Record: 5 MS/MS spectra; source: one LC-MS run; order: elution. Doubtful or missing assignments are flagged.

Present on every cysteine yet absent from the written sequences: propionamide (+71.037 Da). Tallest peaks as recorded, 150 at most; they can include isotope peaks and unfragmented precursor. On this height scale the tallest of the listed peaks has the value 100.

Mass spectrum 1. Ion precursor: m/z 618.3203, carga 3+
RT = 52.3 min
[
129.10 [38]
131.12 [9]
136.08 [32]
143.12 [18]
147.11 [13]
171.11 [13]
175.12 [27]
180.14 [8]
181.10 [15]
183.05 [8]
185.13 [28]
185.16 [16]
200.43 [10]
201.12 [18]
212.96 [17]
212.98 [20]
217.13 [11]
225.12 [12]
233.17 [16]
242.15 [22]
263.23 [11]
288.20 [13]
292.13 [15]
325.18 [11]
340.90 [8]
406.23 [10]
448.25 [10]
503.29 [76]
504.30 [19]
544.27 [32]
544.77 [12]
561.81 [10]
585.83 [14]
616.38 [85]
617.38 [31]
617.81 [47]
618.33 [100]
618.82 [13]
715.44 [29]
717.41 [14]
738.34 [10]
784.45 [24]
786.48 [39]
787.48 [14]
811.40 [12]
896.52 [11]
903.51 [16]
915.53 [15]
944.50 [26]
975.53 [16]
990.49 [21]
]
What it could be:
#1 LQTEYTNSEAVISQLR as its M+1 isotope [high]
Mods: none; Chemical formula: C79H130N22O29
Fragment assignments:
- 616.38: y5
- 503.29: y4
- 786.48: y7
- 136.08: Y immonium
- 617.38: y5+i
- 715.44: y6
- 175.12: y1
- 242.15: b2
- 504.30: y4+i
- 143.12: AV-CO internal
- 201.12: IS internal
- 915.53: y8
- 787.48: y7+i
- 288.20: y2
- 171.11: AV internal
- 225.12: b2-NH3
- 325.18: b3-H2O

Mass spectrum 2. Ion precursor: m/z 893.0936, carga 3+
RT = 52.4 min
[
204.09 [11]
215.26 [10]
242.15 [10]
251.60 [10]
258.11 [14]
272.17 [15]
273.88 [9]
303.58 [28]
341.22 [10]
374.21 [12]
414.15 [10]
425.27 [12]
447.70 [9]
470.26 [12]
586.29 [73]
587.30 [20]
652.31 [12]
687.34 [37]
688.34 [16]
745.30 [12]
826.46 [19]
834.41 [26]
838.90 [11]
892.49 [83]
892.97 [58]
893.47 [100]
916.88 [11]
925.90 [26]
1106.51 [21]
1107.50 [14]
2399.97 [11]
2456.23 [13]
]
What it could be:
#1 VIQEVSGLPSEGACEGSQFTPDAQR as its M+1 isotope [fairly high]
Mods: only the fixed ones; Chemical formula: C112H178N32O42S
Fragment assignments:
- 586.29: y5
- 687.34: y6
- 925.90: y17²⁺
- 834.41: y7
- 1106.51: y10
- 826.46: b8
- 688.34: y6+i
- 258.11: QE internal
- 374.21: y3
- 470.26: b4
- 242.15: IQ internal
- 341.22: b3

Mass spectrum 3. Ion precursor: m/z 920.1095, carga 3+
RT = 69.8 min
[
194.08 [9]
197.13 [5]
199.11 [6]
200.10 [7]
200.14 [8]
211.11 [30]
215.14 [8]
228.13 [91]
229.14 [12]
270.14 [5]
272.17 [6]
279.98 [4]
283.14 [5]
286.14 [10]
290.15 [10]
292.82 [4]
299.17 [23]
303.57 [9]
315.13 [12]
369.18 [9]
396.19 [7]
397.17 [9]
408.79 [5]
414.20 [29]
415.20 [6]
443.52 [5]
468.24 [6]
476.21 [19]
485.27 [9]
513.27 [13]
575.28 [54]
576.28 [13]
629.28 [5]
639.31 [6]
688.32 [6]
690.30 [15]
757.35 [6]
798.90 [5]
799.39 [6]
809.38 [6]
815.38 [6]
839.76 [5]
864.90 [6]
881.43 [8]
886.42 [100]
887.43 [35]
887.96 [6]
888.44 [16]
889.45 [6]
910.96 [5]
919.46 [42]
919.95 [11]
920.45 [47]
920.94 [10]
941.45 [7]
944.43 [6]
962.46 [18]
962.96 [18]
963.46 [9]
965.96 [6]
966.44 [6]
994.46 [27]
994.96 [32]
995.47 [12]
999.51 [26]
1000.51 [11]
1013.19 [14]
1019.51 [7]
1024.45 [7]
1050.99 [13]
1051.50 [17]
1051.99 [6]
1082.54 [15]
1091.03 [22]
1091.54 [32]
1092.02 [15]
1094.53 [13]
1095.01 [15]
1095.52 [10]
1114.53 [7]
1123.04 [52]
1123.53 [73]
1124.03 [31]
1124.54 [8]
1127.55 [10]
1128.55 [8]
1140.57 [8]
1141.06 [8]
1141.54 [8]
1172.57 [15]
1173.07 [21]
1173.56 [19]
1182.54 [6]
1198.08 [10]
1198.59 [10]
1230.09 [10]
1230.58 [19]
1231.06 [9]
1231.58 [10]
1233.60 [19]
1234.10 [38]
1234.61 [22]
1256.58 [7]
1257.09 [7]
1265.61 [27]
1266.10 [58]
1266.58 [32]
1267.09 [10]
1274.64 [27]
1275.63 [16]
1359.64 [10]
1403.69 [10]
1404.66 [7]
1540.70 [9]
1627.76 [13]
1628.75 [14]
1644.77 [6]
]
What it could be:
#1 VQADVGSIGGM(ox)VSHEFQLPVDVGEDR as its M+1 isotope [high]
Mods: oxidation on M11; Chemical formula: C117H185N33O42S
Fragment assignments:
- 886.42: y8
- 228.13: b2
- 575.28: y5
- 1123.04: y21²⁺
- 1234.10: y24-CH4SO²⁺+i
- 887.43: y8+i
- 994.96: y18²⁺+i
- 1091.54: y21-CH4SO²⁺+i
- 211.11: b2-NH3
- 414.20: b4
- 1274.64: y11
- 1265.61: y24²⁺
- 994.46: y18²⁺
- 999.51: y9
- 299.17: b3
- 1234.61: y24-CH4SO²⁺+2i
- 1091.03: y21-CH4SO²⁺
- 1173.07: y22²⁺+i
- 1233.60: y24-CH4SO²⁺
- 476.21: y4
- 1230.58: y23²⁺+i
- 962.46: y18-CH4SO²⁺
- 962.96: y18-CH4SO²⁺+i
- 888.44: y8+2i
- 1275.63: y11+i
- 1172.57: y22²⁺
- 690.30: y6
- 1628.75: y14+i
- 513.27: b5
- 1050.99: y19²⁺
- 1627.76: y14
- 1094.53: y20²⁺
- 576.28: y5+i
- 229.14: b2+i
- 995.47: y18²⁺+2i
- 315.13: QAD internal
- 1000.51: y9+i
- 1127.55: y10
- 1198.08: y23-CH4SO²⁺
- 286.14: ADV internal
- 290.15: y2
- 1230.09: y23²⁺
- 1403.69: y12
- 397.17: b4-NH3
- 963.46: y18-CH4SO²⁺+2i
- 485.27: a5
- 1140.57: y22-CH4SO²⁺
- 1141.54: b22²⁺
- 1128.55: y10+i
- 200.14: a2
- 200.10: QA internal
- 396.19: b4-H2O
- 1256.58: y24-H2O²⁺
- 1257.09: y24-H2O²⁺+i
- 1114.53: y21-NH3²⁺
- 415.20: b4+i
- 468.24: PVDVG internal
- 639.31: b7-H2O
- 889.45: y8+3i
- 965.96: y17²⁺
- 197.13: PV internal

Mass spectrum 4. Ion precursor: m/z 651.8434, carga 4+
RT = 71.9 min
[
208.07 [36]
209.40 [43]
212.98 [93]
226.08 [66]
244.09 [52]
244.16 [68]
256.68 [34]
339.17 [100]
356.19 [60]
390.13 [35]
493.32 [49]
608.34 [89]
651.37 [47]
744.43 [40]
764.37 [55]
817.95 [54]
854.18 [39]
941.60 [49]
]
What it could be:
#1 ENLQLNQETEAIKEELLDFKAK as its M+1 isotope [low]
#2 ENLQLN(deam)QETEAIKEELLDFKAK [very low]
A deamidated peptide is hard to tell from a heavier isotope of the unmodified one.
Fragment assignments for the leading candidate:
- 339.17: b3-H2O
- 608.34: y5
- 226.08: b2-H2O
- 356.19: NLQ internal
- 817.95: y14²⁺
- 244.09: b2
- 493.32: y4

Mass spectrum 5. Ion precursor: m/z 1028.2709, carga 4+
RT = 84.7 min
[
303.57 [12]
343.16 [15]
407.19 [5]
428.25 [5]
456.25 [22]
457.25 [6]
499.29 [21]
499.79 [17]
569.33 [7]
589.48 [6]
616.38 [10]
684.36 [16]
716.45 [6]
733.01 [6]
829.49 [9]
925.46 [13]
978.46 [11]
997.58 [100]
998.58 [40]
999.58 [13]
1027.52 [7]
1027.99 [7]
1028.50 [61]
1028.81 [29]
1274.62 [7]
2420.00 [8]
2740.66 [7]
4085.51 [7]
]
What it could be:
#1 IDNLIDPGSPFLELSQFAGYQLYGDEEVPAGGVITGIGR as its M+2 isotope [low]
Fragment assignments:
- 997.58: y11
- 998.58: y11+i
- 456.25: b4
- 499.29: y11²⁺
- 499.79: y11²⁺+i
- 684.36: b6
- 343.16: b3
- 999.58: y11+2i
- 925.46: b9
- 616.38: y6
- 829.49: y9
- 569.33: b5
- 457.25: b4+i
- 428.25: a4

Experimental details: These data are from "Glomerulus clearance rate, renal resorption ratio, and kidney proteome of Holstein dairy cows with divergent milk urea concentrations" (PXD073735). The sample is from Bos taurus. Recorded for this sample: strain: German Holstein; material: kidney cortex and medulla; medium: total mixed ration, 15% crude protein. The protease here was trypsin. Which instrument? Q Exactive HF.